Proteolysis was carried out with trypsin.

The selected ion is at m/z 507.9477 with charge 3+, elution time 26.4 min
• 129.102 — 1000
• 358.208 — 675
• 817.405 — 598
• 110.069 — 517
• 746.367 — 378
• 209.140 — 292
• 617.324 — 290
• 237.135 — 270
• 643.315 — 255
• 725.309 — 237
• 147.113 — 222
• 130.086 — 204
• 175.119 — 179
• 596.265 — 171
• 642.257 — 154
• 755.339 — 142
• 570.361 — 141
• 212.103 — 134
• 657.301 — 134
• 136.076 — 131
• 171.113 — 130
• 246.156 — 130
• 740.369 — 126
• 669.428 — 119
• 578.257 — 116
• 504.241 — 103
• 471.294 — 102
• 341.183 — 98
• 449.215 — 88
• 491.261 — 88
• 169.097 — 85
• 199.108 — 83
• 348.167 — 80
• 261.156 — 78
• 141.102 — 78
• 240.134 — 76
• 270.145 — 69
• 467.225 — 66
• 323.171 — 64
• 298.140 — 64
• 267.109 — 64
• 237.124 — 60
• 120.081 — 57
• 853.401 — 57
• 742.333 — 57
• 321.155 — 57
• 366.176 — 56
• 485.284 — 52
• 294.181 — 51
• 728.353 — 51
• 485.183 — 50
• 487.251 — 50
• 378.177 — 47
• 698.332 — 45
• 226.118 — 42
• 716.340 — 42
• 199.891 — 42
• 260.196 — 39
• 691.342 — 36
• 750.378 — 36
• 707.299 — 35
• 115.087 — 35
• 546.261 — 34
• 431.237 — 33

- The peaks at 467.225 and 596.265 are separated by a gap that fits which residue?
  Between the peaks lies a gap of 129.040, matching glutamate (E), for which the residue mass is 129.043.

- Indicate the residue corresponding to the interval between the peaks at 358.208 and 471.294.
  It works out to 113.086, which fits leucine or isoleucine (L/I) (residue mass 113.084).

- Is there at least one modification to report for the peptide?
  No, there is none to report.

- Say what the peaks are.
  147.113 y1 +K; 261.156 y2 +N; 358.208 y3 +P; 471.294 y4 +L; 570.361 y5 +V; 669.428 y6 +V; 237.135 b2 +HV; 366.176 b3 +E; 467.225 b4 +T; 596.265 b5 +E; 725.309 b6 +E; 853.401 b7 +K; 129.102 y1-H2O; 130.086 y1-NH3; 341.183 y3-NH3; 348.167 b3-H2O; 449.215 b4-H2O; 578.257 b5-H2O; 707.299 b6-H2O; 209.140 a2; 110.069 Imm-H

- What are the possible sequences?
  HVETEEKVVLPNK
Estimated probability: 0.99

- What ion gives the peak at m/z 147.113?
  The peak at m/z 147.113 comes from y1, that is, the last residue (K), charge 1+.

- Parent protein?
  Uncharacterized protein (A0A5K4EB37), residues 21 to 33 (not unique: other genes encoding it, 1).